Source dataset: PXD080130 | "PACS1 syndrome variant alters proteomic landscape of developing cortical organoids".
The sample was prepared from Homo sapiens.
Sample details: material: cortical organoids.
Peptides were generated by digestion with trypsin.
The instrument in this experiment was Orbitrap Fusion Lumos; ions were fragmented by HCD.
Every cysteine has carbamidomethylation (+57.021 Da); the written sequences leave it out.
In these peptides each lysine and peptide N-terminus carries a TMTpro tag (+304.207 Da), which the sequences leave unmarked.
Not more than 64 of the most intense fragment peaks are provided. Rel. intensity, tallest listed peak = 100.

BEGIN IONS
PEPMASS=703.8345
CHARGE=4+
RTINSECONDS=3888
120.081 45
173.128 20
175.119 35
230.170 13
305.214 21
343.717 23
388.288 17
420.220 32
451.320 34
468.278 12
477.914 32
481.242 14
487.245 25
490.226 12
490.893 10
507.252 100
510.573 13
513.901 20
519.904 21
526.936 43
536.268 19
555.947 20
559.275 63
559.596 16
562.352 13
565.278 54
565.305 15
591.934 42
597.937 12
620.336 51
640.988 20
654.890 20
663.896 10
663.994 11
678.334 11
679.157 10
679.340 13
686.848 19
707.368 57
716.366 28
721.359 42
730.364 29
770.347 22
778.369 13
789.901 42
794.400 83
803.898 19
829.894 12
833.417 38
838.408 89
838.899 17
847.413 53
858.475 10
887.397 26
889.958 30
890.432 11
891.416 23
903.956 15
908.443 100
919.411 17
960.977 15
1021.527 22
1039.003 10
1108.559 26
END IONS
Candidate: RGVS(ph)GDRDENSFSLNSSISSSAR
Confidence: 99%
Modified residues: phosphorylation on S4
Precursor error: -0.7 ppm
Share of listed intensity explained: 51%
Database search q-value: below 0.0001
Protein: Microtubule-associated protein 2 (MAP2, P11137)
Precursor neutral mass: 2811.309 Da
Stretches of unproven order: R1-N10, S20-A22
Assigned peaks:
908.443  y9
507.252  y5
794.400  y8
707.368  y7
847.413  b13-H3PO4 2+
620.336  y6
120.081  immonium F
175.119  y1
420.220  y4
730.364  b11-H3PO4 2+
1108.559  y11
887.397  b13-H2O 2+
343.717  b4-H3PO4 2+
891.416  y9-NH3
770.347  b11-H2O 2+
1021.527  y10
305.214  tag ion
519.904  b11 3+
803.898  b12-H3PO4 2+
686.848  b10-H3PO4 2+
565.305  b8-H3PO4 2+
960.977  b15-H3PO4 2+
903.956  b14-H3PO4 2+
679.340  precursor-H3PO4 4+
597.937  b13 3+
490.226  y5-NH3
890.432  y9-H2O
490.893  b10 3+
858.475  b6-H3PO4